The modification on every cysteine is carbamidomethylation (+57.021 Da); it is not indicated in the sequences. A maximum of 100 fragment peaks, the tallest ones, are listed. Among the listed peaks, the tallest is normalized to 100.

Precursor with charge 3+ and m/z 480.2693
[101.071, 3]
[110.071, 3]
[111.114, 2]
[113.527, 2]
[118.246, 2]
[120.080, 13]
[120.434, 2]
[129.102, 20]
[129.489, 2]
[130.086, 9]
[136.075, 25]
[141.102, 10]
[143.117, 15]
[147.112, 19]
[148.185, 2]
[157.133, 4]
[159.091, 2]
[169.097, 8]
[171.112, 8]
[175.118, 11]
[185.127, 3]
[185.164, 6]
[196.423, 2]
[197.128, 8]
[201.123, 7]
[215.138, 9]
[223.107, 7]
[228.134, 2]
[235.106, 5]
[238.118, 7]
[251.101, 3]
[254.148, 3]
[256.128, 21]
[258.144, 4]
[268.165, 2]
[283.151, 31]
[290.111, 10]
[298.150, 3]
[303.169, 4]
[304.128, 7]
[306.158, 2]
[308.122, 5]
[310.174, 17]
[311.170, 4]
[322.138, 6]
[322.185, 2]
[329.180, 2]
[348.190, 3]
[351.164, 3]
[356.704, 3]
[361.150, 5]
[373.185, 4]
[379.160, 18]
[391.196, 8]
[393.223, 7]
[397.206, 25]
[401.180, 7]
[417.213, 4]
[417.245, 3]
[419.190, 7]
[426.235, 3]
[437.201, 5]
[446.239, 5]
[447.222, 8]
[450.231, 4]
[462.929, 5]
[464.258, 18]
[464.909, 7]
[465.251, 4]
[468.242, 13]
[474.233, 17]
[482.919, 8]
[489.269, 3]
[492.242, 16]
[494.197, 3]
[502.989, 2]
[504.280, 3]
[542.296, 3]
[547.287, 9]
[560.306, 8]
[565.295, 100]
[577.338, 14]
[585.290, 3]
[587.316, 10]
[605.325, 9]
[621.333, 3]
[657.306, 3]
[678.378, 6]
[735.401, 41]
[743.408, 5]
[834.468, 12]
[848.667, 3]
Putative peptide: LGSYALVGLPASYK (near certain)
Modified residues: none; Formula: C68H107N15O19; Precursor mass error: -0.5 ppm; Explained intensity: 68%; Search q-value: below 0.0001; Stretches of unproven order: L1-G2, Y4-A5
Peak identities: 129.102 y1-H2O | 130.086 y1-NH3 | 136.075 immonium Y | 141.102 PA-CO internal | 143.117 a2 | 147.112 y1 | 157.133 AL-CO internal | 169.097 PA internal | 171.112 b2 | 185.127 AL internal | 223.107 SY-CO internal | 235.106 YA internal | 238.118 PAS-H2O internal | 251.101 SY internal | 256.128 PAS internal | 258.144 b3 | 268.165 GLP internal | 283.151 y5++ | 290.111 GSY-H2O internal | 304.128 SYA-H2O internal | 308.122 GSY internal | 310.174 y2 | 322.138 SYA internal | 348.190 YAL internal | 379.160 GSYA internal | 397.206 y3 | 419.190 PASY internal | 450.231 y4-H2O | 468.242 y4 | 474.233 b5-H2O | 492.242 b5 | 547.287 y5-H2O | 565.295 y5 | 587.316 b6-H2O | 605.325 b6 | 678.378 y6 | 735.401 y7 | 743.408 b8-H2O | 834.468 y8

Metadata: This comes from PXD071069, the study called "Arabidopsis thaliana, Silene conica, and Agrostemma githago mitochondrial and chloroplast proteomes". Recorded for this sample: organism: Arabidopsis thaliana; strain: Col-0; material: purified chloroplasts from rosette leaves; time: about 9 weeks after sowing; medium: potting mix, short day (10 h light); extract: PreOmics iST lysis, S-trap tryptic digest. Digestion protease: trypsin. Precursors were fragmented using HCD; instrument: Q Exactive HF.